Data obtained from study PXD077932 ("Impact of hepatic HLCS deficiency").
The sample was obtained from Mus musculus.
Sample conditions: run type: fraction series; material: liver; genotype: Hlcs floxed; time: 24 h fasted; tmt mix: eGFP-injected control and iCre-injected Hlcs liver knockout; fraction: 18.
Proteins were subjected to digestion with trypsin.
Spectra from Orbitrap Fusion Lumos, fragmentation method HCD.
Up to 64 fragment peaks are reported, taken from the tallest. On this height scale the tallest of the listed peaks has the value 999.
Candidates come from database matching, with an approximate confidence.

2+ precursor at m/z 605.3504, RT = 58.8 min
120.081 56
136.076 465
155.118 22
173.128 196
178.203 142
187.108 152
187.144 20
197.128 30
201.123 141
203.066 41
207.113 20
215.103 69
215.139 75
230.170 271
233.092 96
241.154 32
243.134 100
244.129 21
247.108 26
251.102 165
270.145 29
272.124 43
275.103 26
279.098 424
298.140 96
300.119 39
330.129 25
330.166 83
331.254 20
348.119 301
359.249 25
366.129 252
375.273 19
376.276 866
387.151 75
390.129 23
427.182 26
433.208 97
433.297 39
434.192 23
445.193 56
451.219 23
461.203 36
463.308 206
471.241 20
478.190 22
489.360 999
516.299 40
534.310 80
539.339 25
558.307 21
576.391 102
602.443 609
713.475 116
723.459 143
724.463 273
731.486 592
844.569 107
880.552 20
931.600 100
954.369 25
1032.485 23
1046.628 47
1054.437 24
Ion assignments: y(1) +K(tmt) = 376.276, y(2) +L = 489.360, y(3) +I = 602.443, y(4) +E = 731.486, y(5) +L = 844.569, y(6) +S = 931.600, y(7) +D = 1046.628, b(2) +YD = 279.098, b(3) +S = 366.129, y(1)-NH3 = 359.249, y(4)-H2O = 713.475, b(3)-H2O = 348.119, b(4)-H2O = 461.203, a(2) = 251.102, internal SL-CO = 173.128, internal SL = 201.123, internal DS = 203.066, internal LE-CO = 215.139, internal LE = 243.134, internal SLE = 330.166, internal DSLE = 445.193, Imm-Y = 136.076, intact tag = 230.170
Best candidate: YDSLEILK(tmt)
Estimated probability: 99%
Molecular formula: C53[13C]4H93N10[15N]O17; Theoretical neutral mass: 1208.6855 Da; Share of listed intensity explained: 72%; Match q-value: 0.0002; Organism: Mus musculus; Neutral mass: 1208.686 Da; Stretches of unproven order: none